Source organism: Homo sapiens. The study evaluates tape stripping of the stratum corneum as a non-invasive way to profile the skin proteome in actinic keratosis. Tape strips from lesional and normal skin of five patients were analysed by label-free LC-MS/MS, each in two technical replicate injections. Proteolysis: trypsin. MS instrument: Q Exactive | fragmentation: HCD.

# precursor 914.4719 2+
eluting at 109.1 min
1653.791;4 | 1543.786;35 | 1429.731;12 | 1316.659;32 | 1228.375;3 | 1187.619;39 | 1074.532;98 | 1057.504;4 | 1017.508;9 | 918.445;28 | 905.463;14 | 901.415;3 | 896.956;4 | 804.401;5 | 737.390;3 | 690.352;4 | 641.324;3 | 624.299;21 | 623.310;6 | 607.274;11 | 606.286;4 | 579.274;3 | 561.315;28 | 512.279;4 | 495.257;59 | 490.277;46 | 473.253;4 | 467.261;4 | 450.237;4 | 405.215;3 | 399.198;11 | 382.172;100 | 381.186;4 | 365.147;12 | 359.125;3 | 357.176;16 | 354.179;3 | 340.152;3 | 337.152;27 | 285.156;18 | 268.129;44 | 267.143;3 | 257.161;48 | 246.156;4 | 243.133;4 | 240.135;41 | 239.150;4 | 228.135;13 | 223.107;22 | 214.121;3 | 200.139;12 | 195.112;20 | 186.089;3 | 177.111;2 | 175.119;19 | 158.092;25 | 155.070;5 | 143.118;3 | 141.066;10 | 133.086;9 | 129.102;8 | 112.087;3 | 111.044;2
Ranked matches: not identified